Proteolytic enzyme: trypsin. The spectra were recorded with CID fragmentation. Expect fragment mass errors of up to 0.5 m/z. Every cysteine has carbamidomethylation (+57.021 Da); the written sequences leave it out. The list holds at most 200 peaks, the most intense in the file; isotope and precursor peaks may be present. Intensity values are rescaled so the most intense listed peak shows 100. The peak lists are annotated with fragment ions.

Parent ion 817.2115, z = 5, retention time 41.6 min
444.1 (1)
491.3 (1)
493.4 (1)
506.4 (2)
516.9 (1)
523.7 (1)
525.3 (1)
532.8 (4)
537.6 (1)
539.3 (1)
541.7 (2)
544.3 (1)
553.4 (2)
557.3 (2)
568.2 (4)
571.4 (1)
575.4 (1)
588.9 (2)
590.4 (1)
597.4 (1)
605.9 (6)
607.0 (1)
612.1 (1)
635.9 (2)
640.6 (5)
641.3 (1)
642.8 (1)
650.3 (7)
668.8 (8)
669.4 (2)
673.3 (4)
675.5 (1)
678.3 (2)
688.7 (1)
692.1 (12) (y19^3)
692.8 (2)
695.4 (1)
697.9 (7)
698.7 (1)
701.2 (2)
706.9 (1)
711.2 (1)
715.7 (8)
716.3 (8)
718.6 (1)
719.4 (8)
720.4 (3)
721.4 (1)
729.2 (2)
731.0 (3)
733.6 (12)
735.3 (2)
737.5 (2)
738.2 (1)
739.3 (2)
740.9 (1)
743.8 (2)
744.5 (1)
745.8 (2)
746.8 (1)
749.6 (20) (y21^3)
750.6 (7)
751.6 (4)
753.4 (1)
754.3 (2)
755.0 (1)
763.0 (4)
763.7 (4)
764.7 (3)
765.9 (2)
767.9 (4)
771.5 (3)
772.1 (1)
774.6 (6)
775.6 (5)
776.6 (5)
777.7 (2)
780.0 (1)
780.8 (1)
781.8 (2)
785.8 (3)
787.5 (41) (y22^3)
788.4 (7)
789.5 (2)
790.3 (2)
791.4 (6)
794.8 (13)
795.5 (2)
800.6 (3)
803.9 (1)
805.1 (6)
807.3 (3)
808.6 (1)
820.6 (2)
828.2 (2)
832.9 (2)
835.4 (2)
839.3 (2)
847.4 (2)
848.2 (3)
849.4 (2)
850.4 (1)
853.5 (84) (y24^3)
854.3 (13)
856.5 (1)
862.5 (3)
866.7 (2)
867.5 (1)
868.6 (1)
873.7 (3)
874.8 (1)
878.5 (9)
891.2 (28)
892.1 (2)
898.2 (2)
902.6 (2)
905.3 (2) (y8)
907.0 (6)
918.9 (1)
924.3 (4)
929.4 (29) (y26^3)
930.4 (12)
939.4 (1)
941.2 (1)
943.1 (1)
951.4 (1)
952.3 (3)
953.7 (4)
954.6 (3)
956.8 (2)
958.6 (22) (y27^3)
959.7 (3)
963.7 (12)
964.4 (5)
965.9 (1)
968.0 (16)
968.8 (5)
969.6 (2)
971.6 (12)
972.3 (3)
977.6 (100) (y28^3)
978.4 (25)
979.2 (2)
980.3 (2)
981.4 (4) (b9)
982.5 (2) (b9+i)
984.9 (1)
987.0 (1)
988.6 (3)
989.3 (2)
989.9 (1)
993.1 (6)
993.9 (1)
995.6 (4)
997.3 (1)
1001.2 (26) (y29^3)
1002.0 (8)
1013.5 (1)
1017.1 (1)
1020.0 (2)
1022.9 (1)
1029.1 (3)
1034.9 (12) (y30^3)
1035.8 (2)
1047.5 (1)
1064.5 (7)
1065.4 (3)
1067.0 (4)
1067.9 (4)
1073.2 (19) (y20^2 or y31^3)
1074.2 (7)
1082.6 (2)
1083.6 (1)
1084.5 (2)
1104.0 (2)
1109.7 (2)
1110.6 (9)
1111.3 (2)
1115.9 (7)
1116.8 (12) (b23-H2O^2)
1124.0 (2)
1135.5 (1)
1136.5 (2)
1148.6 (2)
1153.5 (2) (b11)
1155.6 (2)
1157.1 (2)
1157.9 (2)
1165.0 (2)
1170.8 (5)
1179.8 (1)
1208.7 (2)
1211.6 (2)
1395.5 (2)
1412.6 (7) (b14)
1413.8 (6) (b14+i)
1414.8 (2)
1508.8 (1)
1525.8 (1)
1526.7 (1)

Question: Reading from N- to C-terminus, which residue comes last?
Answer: K (lysine).

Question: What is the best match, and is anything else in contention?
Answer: {"ITGTSNYEDTAGSDIVVITAGIARKPGMSRDDLVSTNEK": "confident"}